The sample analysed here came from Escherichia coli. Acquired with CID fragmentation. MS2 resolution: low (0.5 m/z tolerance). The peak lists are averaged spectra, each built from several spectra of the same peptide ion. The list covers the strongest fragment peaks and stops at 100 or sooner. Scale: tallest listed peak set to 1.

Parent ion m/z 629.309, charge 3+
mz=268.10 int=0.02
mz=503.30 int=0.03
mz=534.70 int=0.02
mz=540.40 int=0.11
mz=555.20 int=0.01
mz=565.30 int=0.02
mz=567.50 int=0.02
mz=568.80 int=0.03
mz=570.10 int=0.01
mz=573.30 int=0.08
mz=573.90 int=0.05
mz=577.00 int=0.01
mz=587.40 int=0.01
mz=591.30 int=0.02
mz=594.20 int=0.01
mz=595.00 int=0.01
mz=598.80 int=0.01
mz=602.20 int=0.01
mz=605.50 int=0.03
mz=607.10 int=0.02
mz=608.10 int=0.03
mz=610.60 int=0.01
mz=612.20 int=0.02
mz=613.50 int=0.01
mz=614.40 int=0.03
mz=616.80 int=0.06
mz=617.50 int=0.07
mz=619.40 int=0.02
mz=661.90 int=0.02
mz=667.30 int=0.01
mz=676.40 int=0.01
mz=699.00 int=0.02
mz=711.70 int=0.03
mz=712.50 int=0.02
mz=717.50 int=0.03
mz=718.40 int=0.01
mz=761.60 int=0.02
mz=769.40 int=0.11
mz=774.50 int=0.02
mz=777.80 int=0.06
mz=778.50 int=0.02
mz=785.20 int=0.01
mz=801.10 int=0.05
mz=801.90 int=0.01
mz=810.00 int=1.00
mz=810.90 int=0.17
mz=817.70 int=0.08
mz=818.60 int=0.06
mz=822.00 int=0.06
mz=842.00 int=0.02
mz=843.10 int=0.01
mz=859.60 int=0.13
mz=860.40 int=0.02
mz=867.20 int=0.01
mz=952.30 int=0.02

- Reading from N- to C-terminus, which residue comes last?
  That is lysine (K).

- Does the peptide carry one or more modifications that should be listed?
  Yes; oxidation on M11.

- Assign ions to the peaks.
    761.60 y14^2+
  810.00 y15^2+
  540.40 y15^3+
  859.60 y16^2+
  268.10 b3
  842.00 b16^2+

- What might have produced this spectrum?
  APVPVYAHVSM[+15.9949]INGDDGK, probability 0.99